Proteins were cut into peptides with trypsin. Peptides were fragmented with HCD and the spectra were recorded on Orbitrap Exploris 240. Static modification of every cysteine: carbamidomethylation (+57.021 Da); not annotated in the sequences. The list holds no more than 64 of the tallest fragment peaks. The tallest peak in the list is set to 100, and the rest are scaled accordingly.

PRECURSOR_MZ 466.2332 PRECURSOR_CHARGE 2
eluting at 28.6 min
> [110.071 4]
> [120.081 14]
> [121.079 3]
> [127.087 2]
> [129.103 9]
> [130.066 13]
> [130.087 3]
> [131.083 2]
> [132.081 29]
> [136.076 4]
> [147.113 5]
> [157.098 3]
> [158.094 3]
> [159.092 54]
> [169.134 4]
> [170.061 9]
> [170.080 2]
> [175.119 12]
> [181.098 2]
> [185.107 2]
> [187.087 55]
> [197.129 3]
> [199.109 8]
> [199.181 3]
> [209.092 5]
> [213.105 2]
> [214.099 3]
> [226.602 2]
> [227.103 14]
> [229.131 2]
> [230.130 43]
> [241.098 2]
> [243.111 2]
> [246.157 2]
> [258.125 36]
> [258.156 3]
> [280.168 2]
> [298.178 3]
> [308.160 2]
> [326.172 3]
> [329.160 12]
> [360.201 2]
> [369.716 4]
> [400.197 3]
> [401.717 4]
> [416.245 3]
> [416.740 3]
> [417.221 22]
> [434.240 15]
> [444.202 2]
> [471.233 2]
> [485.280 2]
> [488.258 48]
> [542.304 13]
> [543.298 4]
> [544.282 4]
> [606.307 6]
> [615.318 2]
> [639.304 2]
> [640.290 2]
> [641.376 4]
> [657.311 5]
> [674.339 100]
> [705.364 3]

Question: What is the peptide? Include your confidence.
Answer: AWWAGNAR
Est. probability: 99%

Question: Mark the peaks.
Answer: 158.094: y1-NH3 | 159.092: imm W | 175.119: y1 | 229.131: y2-NH3 | 230.130: a2 | 243.111: internal AGN | 246.157: y2 | 258.125: b2 | 329.160: y6-NH3^2 | 360.201: y3 | 400.197: y4-NH3 | 417.221: y4 | 444.202: b3 | 471.233: y5-NH3 | 488.258: y5 | 657.311: y6-NH3 | 674.339: y6

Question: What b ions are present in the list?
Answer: b2 and b3.

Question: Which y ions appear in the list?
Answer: y1, y2, y3, y4, y5 and y6.